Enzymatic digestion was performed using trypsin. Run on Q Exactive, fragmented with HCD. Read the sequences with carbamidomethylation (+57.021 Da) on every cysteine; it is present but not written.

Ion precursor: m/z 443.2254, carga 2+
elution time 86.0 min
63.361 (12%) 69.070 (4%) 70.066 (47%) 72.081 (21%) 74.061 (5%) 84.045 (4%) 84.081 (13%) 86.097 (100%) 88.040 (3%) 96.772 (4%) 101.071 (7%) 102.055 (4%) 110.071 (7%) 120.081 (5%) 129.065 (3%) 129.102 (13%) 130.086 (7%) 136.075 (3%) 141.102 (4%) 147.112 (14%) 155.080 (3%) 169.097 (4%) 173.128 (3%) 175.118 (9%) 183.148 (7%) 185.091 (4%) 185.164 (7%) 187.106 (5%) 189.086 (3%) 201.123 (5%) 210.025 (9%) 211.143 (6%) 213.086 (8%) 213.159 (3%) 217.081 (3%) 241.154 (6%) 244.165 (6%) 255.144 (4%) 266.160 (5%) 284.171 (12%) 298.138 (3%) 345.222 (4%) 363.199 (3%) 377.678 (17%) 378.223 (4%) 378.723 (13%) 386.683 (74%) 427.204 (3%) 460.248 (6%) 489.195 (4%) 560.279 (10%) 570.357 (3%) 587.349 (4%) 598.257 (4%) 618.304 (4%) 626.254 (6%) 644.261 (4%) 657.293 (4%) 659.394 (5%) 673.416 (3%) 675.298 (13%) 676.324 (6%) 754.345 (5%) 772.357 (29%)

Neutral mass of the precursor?
Applying (m/z − 1.00728) × 2 yields 884.436 Da.

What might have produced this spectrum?
IPDFEHK [99%]

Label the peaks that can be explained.
y(1) at 147.11, y(2) at 284.17, y(4) at 560.28, y(6) at 772.36, y(6)++ at 386.68, b(2) at 211.14, y(1)-H2O at 129.10, y(1)-NH3 at 130.09, y(2)-H2O at 266.16, y(5)-H2O at 657.29, y(6)-H2O at 754.35, y(6)-H2O++ at 377.68, a(2) at 183.15, int(PD-CO) at 185.09, int(PD) at 213.09, int(PDFE) at 489.20, int(PDFEH) at 626.25, imm P at 70.07, imm E-H2O at 84.05, imm K-NH3 at 84.08, imm L/I at 86.10, imm D at 88.04, imm E at 102.06, imm H at 110.07, imm F at 120.08

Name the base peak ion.
m/z 86.097 is identified as imm L/I, representing the immonium ion of leucine or isoleucine.

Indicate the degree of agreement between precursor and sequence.
Taking 443.2269 as the calculated m/z, the error equals -3.4 ppm.